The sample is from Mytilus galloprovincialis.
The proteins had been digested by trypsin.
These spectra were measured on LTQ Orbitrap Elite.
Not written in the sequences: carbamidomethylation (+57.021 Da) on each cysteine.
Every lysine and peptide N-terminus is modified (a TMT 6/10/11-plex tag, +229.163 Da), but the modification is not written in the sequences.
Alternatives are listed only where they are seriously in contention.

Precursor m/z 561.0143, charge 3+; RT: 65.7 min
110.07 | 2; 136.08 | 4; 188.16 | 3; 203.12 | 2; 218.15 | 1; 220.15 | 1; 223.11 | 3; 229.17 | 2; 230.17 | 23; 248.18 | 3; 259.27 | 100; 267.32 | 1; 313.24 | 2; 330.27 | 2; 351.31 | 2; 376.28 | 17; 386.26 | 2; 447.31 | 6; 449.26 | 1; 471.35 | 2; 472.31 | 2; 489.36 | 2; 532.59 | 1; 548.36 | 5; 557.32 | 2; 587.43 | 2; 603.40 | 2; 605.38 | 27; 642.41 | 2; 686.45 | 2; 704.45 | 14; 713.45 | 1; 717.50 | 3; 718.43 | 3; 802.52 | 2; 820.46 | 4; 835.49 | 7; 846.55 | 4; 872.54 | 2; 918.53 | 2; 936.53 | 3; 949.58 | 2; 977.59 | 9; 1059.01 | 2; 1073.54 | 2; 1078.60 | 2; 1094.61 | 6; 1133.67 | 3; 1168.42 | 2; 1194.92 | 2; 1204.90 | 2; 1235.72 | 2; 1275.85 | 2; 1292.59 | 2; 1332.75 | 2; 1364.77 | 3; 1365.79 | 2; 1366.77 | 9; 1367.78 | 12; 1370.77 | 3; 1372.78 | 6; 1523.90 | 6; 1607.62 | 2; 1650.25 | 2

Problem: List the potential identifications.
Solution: KGTTMVGTAK, probability 99%

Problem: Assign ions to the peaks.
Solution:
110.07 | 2 [?]; 136.08 | 4 [?]; 188.16 | 3 [?]; 203.12 | 2 [?]; 218.15 | 1 [?]; 220.15 | 1 [?]; 223.11 | 3 [?]; 229.17 | 2 [?]; 230.17 | 23 [tag ion]; 248.18 | 3 [?]; 259.27 | 100 [?]; 267.32 | 1 [?]; 313.24 | 2 [?]; 330.27 | 2 [?]; 351.31 | 2 [?]; 376.28 | 17 [y1]; 386.26 | 2 [?]; 447.31 | 6 [y2]; 449.26 | 1 [?]; 471.35 | 2 [?]; 472.31 | 2 [?]; 489.36 | 2 [?]; 532.59 | 1 [?]; 548.36 | 5 [y3]; 557.32 | 2 [?]; 587.43 | 2 [b1]; 603.40 | 2 [?]; 605.38 | 27 [y4]; 642.41 | 2 [?]; 686.45 | 2 [?]; 704.45 | 14 [y5]; 713.45 | 1 [?]; 717.50 | 3 [a3]; 718.43 | 3 [?]; 802.52 | 2 [?]; 820.46 | 4 [?]; 835.49 | 7 [y6]; 846.55 | 4 [b4]; 872.54 | 2 [?]; 918.53 | 2 [y7-H2O]; 936.53 | 3 [y7]; 949.58 | 2 [?]; 977.59 | 9 [b5]; 1059.01 | 2 [?]; 1073.54 | 2 [?]; 1078.60 | 2 [?]; 1094.61 | 6 [y9]; 1133.67 | 3 [b7]; 1168.42 | 2 [?]; 1194.92 | 2 [?]; 1204.90 | 2 [?]; 1235.72 | 2 [?]; 1275.85 | 2 [?]; 1292.59 | 2 [?]; 1332.75 | 2 [?]; 1364.77 | 3 [?]; 1365.79 | 2 [?]; 1366.77 | 9 [?]; 1367.78 | 12 [?]; 1370.77 | 3 [?]; 1372.78 | 6 [?]; 1523.90 | 6 [?]; 1607.62 | 2 [?]; 1650.25 | 2 [?]

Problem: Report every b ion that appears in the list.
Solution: b1, b4, b5 and b7.